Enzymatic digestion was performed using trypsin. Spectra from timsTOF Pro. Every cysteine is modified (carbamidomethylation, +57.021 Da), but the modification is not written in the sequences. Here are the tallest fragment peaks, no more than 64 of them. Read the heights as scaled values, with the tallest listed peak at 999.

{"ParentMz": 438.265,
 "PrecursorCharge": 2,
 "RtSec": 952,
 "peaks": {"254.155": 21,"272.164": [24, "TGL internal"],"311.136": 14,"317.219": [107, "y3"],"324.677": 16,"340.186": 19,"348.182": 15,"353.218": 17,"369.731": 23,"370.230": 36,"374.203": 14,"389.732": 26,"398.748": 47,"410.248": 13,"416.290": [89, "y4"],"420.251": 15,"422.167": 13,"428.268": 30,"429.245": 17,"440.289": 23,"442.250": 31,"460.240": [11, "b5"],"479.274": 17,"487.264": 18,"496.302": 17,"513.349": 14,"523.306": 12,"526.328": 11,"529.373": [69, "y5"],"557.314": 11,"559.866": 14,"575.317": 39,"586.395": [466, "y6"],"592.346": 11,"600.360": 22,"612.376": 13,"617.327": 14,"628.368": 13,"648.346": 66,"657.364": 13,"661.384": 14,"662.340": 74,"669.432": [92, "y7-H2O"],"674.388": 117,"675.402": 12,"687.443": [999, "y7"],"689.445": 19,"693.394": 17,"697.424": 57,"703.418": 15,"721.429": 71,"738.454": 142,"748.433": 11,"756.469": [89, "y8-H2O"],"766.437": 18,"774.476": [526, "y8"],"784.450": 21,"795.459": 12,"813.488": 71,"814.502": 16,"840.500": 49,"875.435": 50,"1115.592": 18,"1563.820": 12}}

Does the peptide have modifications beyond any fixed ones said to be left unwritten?
Modifications to report: none.

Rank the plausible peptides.
* TSTGLVGLK	99%